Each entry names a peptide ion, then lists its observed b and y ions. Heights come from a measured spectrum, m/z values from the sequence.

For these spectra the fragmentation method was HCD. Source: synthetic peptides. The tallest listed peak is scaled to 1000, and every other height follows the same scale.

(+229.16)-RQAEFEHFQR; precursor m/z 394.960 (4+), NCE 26
175.119:80 [y1],193.639:30 [b1++],225.627:50 [y3++],
257.669:10 [b2++],293.187:10 [b3++],294.156:160 [y4++],
303.178:210 [y2],357.708:170 [b4++],376.531:190 [b7+++],
425.554:10 [b8+++],431.243:180 [b5++],432.212:50 [y6++],
450.246:600 [y3],468.240:30 [b9+++],495.764:1000 [b6++],
532.251:20 [y8++],564.293:220 [b7++],587.305:90 [y4],
637.828:10 [b8++],714.410:10 [b4],716.347:10 [y5],
861.478:10 [b5],990.521:30 [b6]

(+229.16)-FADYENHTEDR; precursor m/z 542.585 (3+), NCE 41
175.119:440 [y1],290.146:240 [y2],329.151:50 [y5++],
377.239:150 [b1],386.173:10 [y6++],419.188:130 [y3],
448.276:160 [b2],520.236:370 [y4],563.303:1000 [b3],
657.295:110 [y5],726.366:190 [b4],771.338:70 [y6],
855.409:150 [b5],900.381:20 [y7],969.452:90 [b6],
1063.444:10 [y8],1249.508:10 [y10]

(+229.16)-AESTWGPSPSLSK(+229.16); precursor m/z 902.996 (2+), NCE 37
301.207:400 [b1],376.276:490 [y1],430.250:670 [b2],
463.308:610 [y2],472.784:10 [y7++],517.282:530 [b3],
576.392:240 [y3],618.330:910 [b4],663.424:100 [y4],
688.375:20 [y11++],760.477:1000 [y5],804.409:450 [b5],
847.509:180 [y6],861.430:570 [b6],944.561:600 [y7],
958.483:40 [b7],1001.583:880 [y8],1045.515:240 [b8],
1142.568:10 [b9],1187.662:250 [y9],1229.600:80 [b10],
1288.710:80 [y10],1342.684:60 [b11],1375.742:100 [y11],
1429.716:40 [b12],1504.785:60 [y12]

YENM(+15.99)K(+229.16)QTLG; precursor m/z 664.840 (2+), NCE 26
189.123:140 [y2],290.171:180 [y3],293.113:600 [b2],
407.156:230 [b3],418.230:170 [y4],456.228:220 [b5++],
518.787:570 [y7++],520.258:520 [b6++],570.781:1000 [b7++],
627.323:750 [b8++],775.488:570 [y5],911.449:570 [b5],
922.523:240 [y6],1036.566:610 [y7],1039.508:420 [b6]

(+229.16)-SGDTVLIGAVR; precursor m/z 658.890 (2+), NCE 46
175.119:900 [y1],274.187:80 [y2],317.202:130 [b1],
345.224:60 [y3],374.224:80 [b2],402.246:170 [y4],
489.251:930 [b3],515.330:110 [y5],590.298:940 [b4],
628.414:80 [y6],689.367:1000 [b5],727.482:70 [y7],
802.451:480 [b6],828.530:300 [y8],915.535:50 [b7],
943.557:20 [y9],972.556:70 [b8],1000.579:40 [y10],
1043.593:10 [b9]

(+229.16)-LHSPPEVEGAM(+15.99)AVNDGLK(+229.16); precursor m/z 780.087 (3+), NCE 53
240.660:180 [b2++],284.176:200 [b3++],332.703:360 [b4++],
343.254:1000 [b1],376.276:470 [y1],381.229:30 [b5++],
445.750:270 [b6++],480.313:730 [b2],489.360:70 [y2],
495.285:40 [b7++],546.381:290 [y3],559.806:20 [b8++],
567.345:810 [b3],588.317:20 [b9++],661.408:40 [y4],
664.398:30 [b4],775.451:30 [y5],874.520:10 [y6],
890.493:100 [b6],989.562:10 [b7]

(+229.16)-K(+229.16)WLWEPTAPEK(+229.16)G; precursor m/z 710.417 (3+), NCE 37
294.218:180 [b1++],330.200:150 [y4++],365.718:40 [y5++],
387.257:350 [b2++],433.297:270 [y2],443.799:680 [b3++],
464.769:30 [y7++],536.839:390 [b4++],562.340:130 [y3],
587.428:130 [b1],601.360:760 [b5++],649.887:110 [b6++],
659.393:1000 [y4],700.411:110 [b7++],730.430:280 [y5],
735.929:40 [b8++],773.507:120 [b2],831.477:160 [y6],
886.591:180 [b3],928.530:420 [y7],1057.573:40 [y8],
1072.671:70 [b4],1201.713:120 [b5],1243.652:30 [y9]

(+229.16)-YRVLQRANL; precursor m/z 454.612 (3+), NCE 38
132.102:250 [y1],246.145:62 [y2],275.171:1000 [b2++],
324.705:125 [b3++],381.247:625 [b4++],393.234:438 [b1],
445.276:688 [b5++],473.283:188 [y4],485.301:62 [y8++],
558.846:250 [b7++],601.342:875 [y5],714.426:500 [y6],
813.494:250 [y7],889.546:62 [b5]